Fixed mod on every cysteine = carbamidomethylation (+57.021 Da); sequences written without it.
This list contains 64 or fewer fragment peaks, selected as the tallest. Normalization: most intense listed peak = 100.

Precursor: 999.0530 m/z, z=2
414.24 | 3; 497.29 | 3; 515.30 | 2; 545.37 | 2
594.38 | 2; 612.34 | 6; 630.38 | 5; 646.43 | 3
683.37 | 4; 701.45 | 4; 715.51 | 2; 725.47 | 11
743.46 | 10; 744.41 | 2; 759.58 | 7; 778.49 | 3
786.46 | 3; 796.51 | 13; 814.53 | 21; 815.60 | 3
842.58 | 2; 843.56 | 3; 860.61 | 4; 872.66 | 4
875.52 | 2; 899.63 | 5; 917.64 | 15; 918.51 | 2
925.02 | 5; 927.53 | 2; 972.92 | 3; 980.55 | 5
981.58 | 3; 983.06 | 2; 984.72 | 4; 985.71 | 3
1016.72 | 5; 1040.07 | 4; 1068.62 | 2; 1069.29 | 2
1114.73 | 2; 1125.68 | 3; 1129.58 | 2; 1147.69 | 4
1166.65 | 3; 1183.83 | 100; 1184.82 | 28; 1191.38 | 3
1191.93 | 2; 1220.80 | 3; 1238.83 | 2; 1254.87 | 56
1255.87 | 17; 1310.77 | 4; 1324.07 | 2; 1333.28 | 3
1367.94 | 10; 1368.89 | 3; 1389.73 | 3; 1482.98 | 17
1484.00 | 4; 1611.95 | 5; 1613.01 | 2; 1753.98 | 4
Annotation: {"y4": 414.24, "y5": 545.37, "y7": 759.58, "y8": 872.66, "y9": 985.71, "y11": 1183.83, "y12": 1254.87, "y13": 1367.94, "y14": 1482.98, "y15": 1611.95, "b6": 515.30, "b7": 630.38, "b8": 743.46, "b9": 814.53, "b12": 1125.68, "b13": 1238.83, "b18": 1753.98, "b6-H2O": 497.29, "b7-H2O": 612.34, "b8-H2O": 725.47, "b9-H2O": 796.51, "b13-H2O": 1220.80, "a8": 715.51, "a9": 786.46, "b8 13C": 744.41, "b9 13C": 815.60, "y11 13C": 1184.82, "y12 13C": 1255.87, "y13 13C": 1368.89, "y14 13C": 1484.00}
Leading candidate: SGGALEDIAPTLLTLMGLPK
Posterior probability: 99%
Formula: C89H153N21O28S
Bond coverage: 11 of 19
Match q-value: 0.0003
Measured neutral mass: 1996.091 Da
Stretches of unproven order: S1-L5, P10-T11, T14-L15, G17-L18, P19-K20

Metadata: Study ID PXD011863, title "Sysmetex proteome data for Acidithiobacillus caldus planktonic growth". This sample is of Acidithiobacillus caldus origin. Conditions of this sample: material: planktonic cells. The proteins were cleaved with trypsin. Acquisition was done on LTQ Orbitrap Elite. The fragment scans are low resolution (about ±0.5 m/z).